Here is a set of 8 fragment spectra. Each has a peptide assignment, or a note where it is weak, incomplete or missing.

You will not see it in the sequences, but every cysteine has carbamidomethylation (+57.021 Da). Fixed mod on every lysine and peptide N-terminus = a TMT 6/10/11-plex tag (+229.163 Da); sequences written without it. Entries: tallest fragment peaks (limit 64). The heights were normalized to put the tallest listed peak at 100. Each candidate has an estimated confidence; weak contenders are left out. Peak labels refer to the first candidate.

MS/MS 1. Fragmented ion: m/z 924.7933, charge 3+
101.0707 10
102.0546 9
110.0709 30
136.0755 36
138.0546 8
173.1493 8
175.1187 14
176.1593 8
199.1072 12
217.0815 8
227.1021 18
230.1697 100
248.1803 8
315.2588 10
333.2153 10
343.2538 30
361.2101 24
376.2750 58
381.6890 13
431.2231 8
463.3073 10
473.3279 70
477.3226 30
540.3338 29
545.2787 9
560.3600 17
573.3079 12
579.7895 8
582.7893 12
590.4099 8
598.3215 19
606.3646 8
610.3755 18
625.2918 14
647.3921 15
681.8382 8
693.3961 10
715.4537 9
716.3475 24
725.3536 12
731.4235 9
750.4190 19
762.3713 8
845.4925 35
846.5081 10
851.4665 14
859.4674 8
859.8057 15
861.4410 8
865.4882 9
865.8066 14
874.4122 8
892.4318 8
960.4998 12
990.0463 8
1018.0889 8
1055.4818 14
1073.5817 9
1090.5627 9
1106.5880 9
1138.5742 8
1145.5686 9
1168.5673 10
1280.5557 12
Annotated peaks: [(376.2750, "y1 +K"), (473.3279, "y2 +P"), (560.3600, "y3 +S"), (647.3921, "y4 +S"), (845.4925, "y6 +PT"), (1106.5880, "y9 +SSS"), (343.2538, "b1 +L"), (892.4318, "b6"), (1280.5557, "b10"), (545.2787, "y9-NH3++"), (610.3755, "b4-H3PO4"), (315.2588, "a1"), (102.0546, "imm(E)"), (230.1697, "tag ion")]
First choice: LPTS[+79.9663]PSGSEDLSSVSSSPTSSPK, probability 85%; else LPT[+79.9663]SPSGSEDLSSVSSSPTSSPK, probability 10%
The doubt is over which residue is modified.
Measured neutral mass: 2771.358 Da

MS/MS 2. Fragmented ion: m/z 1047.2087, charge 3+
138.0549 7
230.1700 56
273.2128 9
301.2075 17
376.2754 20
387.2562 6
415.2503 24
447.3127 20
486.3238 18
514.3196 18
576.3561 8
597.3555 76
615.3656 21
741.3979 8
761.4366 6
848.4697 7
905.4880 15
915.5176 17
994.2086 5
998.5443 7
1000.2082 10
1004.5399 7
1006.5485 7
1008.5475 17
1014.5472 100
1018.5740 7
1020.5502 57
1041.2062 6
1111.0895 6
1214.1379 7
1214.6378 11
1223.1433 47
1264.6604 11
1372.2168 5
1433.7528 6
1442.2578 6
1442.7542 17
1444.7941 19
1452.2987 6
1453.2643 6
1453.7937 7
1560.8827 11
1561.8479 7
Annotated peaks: [(376.2754, "y1 +K"), (447.3127, "y2 +A"), (576.3561, "y3 +E"), (761.4366, "y5 +GQ"), (848.4697, "y6 +S"), (905.4880, "y7 +G"), (1018.5740, "y8 +L"), (915.5176, "y16++"), (301.2075, "b1 +A"), (415.2503, "b2 +N"), (514.3196, "b3 +V"), (615.3656, "b4 +T"), (1214.1379, "y22-H3PO4++"), (1264.6604, "y23-H3PO4++"), (597.3555, "b4-H2O"), (741.3979, "b12-H3PO4++"), (273.2128, "a1"), (387.2562, "a2"), (486.3238, "a3"), (1014.5472, "p-H3PO4+++"), (1041.2062, "p-H2O+++"), (230.1700, "tag ion"), (1214.6378, "y22-H3PO4++ iso1")]
First choice: ANVTPQS[+79.9663]SSELRPTTTAALGSGQEAK, probability 40%; else ANVTPQSS[+79.9663]SELRPTTTAALGSGQEAK, probability 25%; else ANVTPQSSS[+79.9663]ELRPTTTAALGSGQEAK, probability 20%; else ANVT[+79.9663]PQSSSELRPTTTAALGSGQEAK, probability 10%
The doubt is over which residue is modified.
Measured neutral mass: 3138.604 Da

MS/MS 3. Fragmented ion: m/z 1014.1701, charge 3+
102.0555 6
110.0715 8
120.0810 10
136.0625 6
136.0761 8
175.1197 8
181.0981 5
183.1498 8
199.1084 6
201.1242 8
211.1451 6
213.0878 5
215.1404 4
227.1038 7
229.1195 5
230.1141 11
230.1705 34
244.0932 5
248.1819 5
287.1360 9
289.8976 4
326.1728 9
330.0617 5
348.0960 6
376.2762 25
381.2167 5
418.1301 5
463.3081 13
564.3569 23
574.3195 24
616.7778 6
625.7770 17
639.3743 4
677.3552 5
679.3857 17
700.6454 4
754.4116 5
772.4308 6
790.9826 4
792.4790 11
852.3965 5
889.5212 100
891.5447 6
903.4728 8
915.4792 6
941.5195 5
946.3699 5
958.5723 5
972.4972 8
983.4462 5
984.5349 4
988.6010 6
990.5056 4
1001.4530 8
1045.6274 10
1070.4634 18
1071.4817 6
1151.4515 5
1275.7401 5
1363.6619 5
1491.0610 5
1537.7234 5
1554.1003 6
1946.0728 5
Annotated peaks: [(376.2762, "y1 +K"), (463.3081, "y2 +S"), (564.3569, "y3 +T"), (679.3857, "y4 +D"), (792.4790, "y5 +L"), (889.5212, "y6 +P"), (988.6010, "y7 +V"), (1045.6274, "y8 +G"), (1001.4530, "b6"), (574.3195, "b3-H3PO4"), (772.4308, "b5-H3PO4"), (852.3965, "b5-H2O"), (903.4728, "b6-H3PO4"), (1070.4634, "b7-H3PO4"), (181.0981, "int(PT-H2O)"), (183.1498, "int(PL-CO)"), (199.1084, "int(PT)"), (201.1242, "int(LS)"), (211.1451, "int(PL)"), (215.1404, "int(TL)"), (229.1195, "int(LD)"), (230.1141, "int(TQ)"), (287.1360, "int(TQG)"), (326.1728, "int(PLD)"), (120.0810, "imm(F)"), (230.1705, "tag ion")]
First choice: QFS[+79.9663]PTMS[+79.9663]PTLSSITQGVPLDTSK, probability 60%; else QFS[+79.9663]PTMSPTLS[+79.9663]SITQGVPLDTSK, probability 15%; else QFS[+79.9663]PTMSPTLSS[+79.9663]ITQGVPLDTSK, probability 10%; else QFS[+79.9663]PTMSPT[+79.9663]LSSITQGVPLDTSK, probability 5%
The doubt is over which residue is modified.
Measured neutral mass: 3039.488 Da

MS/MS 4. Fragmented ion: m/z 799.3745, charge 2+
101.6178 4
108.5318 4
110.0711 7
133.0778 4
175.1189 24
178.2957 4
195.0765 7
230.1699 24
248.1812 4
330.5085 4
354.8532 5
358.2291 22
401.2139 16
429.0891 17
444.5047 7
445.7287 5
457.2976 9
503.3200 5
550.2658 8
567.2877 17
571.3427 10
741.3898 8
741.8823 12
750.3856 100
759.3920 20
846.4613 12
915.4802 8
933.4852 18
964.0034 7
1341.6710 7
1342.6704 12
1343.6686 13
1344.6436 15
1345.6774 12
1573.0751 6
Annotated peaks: [(175.1189, "y1 +R"), (401.2139, "y3 +PE"), (358.2291, "b1 +Q"), (457.2976, "b2 +V"), (571.3427, "b3 +N"), (933.4852, "b7"), (567.2877, "y5-H3PO4"), (915.4802, "b7-H2O"), (750.3856, "p-H3PO4++"), (230.1699, "tag ion")]
First choice: QVNSTSSPS[+79.9663]PER, probability 98%
Measured neutral mass: 1596.734 Da

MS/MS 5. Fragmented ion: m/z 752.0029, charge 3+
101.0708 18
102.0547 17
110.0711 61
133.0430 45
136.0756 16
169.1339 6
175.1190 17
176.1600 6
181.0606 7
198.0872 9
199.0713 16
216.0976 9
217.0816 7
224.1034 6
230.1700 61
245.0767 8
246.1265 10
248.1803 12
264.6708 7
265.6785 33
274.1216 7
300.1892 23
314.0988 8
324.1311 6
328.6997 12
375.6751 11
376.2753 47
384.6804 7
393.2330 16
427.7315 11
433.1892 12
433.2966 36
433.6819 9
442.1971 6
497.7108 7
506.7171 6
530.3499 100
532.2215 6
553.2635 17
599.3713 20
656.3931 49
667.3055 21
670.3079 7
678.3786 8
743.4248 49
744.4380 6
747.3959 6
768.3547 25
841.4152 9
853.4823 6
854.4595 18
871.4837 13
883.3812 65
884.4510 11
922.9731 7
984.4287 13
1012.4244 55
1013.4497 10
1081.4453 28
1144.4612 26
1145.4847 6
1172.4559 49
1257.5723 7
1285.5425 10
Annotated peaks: [(376.2753, "y1 +K"), (433.2966, "y2 +G"), (530.3499, "y3 +P"), (265.6785, "y3++"), (393.2330, "b1 +Y"), (553.2635, "b2 +C"), (667.3055, "b3 +N"), (768.3547, "b4 +T"), (883.3812, "b5 +D"), (1012.4244, "b6 +E"), (1172.4559, "b7 +C"), (1285.5425, "b8 +L"), (599.3713, "y4-H3PO4"), (300.1892, "y4-H3PO4++"), (656.3931, "y5-H3PO4"), (328.6997, "y5-H3PO4++"), (743.4248, "y6-H3PO4"), (871.4837, "y7-H3PO4"), (984.4287, "a6"), (1144.4612, "a7"), (198.0872, "int(NT-H2O)"), (199.0713, "int(TD-H2O)"), (216.0976, "int(NT)"), (217.0816, "int(TD)"), (245.0767, "int(DE)"), (246.1265, "int(CL-CO)"), (274.1216, "int(CL)"), (101.0708, "imm(Q)"), (102.0547, "imm(E)"), (133.0430, "imm(C(cam))"), (136.0756, "imm(Y)"), (230.1700, "tag ion")]
First choice: YCNTDECLQSGS[+79.9663]PGK, probability 99%
Measured neutral mass: 2252.987 Da

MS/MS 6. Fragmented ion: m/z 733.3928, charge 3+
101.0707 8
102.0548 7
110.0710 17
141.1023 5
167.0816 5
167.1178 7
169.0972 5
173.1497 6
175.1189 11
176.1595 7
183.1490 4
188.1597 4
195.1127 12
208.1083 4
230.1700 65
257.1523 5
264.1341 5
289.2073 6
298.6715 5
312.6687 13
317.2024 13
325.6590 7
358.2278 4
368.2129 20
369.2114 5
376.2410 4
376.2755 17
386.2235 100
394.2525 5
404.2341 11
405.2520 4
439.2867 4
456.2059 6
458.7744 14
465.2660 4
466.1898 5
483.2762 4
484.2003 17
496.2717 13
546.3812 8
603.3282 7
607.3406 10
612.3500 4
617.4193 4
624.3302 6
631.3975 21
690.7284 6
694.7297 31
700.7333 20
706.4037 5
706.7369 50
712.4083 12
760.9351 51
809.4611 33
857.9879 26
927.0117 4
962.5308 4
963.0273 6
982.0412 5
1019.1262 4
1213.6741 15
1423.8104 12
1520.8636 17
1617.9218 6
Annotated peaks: [(376.2755, "y1 +K"), (631.3975, "y4 +PGT"), (394.2525, "y5++ +R"), (458.7744, "y6++ +E"), (1213.6741, "y9 +PAE"), (607.3406, "y9++"), (1423.8104, "y11 +PL"), (712.4083, "y11++"), (1520.8636, "y12 +P"), (760.9351, "y12++"), (1617.9218, "y13 +P"), (809.4611, "y13++"), (857.9879, "y14++ +P"), (317.2024, "b1 +S"), (484.2003, "b2 +S[+79.9663]"), (386.2235, "b2-H3PO4"), (466.1898, "b2-H2O"), (483.2762, "b3-H3PO4"), (289.2073, "a1"), (456.2059, "a2"), (700.7333, "p-H3PO4+++"), (141.1023, "int(PA-CO)"), (167.1178, "int(PP-CO)"), (169.0972, "int(PA)"), (195.1127, "int(PP)"), (405.2520, "int(PPPL)"), (102.0548, "imm(E)"), (230.1700, "tag ion")]
First choice: SS[+79.9663]PPPPLPAEERPGTK, probability 99%
Measured neutral mass: 2197.157 Da

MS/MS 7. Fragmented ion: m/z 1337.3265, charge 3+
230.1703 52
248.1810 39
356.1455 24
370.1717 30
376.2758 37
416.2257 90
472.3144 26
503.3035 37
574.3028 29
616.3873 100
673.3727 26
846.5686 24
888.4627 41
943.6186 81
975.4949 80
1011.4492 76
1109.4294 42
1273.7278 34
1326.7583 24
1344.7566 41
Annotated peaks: [(416.2257, "y4"), (1109.4294, "y11"), (503.3035, "b3 +SSV"), (616.3873, "b4 +L"), (1273.7278, "b11"), (1344.7566, "b12 +A"), (1011.4492, "y11-H3PO4"), (1326.7583, "b12-H2O"), (370.1717, "int(APSN)"), (230.1703, "tag ion")]
First choice: SSVLPSTLTASAPSNAVSVVSSVDSTQVPDAGGES[+79.9663]PGSR, probability 60%
Measured neutral mass: 4008.958 Da

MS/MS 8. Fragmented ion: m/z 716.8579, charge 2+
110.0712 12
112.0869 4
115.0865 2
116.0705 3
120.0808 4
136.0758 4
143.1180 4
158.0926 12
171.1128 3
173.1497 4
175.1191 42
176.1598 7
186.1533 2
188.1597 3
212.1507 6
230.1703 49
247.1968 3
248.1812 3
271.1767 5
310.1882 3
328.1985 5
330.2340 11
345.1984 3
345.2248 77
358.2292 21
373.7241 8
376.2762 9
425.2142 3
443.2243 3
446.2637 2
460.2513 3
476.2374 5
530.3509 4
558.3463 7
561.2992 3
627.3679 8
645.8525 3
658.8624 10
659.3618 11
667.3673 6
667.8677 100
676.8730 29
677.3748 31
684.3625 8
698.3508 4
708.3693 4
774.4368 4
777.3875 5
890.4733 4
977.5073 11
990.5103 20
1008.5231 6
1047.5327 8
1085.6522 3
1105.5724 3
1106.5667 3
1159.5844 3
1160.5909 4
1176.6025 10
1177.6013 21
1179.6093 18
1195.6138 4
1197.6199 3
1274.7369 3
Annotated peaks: [(175.1191, "y1 +R"), (345.2248, "y3 +GL"), (460.2513, "y4 +D"), (561.2992, "y5 +T"), (708.3693, "y6 +F"), (358.2292, "b1 +Q"), (558.3463, "b3 +SI"), (158.0926, "y1-NH3"), (271.1767, "y2-NH3"), (328.1985, "y3-NH3"), (443.2243, "y4-NH3"), (777.3875, "y7-H3PO4"), (890.4733, "y8-H3PO4"), (977.5073, "y9-H3PO4"), (627.3679, "b4-H3PO4"), (774.4368, "b5-H3PO4"), (990.5103, "b7-H3PO4"), (1047.5327, "b8-H3PO4"), (330.2340, "a1"), (530.3509, "a3"), (667.8677, "p-H3PO4++"), (143.1180, "int(GL-CO)"), (171.1128, "int(GL)"), (112.0869, "imm(R-NH3)"), (120.0808, "imm(F)"), (230.1703, "tag ion")]
First choice: QSIS[+79.9663]FTDGLR, probability 99%
Measured neutral mass: 1431.701 Da

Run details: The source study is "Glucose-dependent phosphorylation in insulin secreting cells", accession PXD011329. organism=Rattus norvegicus. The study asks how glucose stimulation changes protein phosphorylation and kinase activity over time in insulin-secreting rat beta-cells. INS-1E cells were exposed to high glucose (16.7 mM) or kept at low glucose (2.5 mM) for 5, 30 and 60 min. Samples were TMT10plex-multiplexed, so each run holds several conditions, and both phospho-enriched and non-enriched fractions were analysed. Digestion protease: trypsin. Analysis was carried out on LTQ Orbitrap Elite.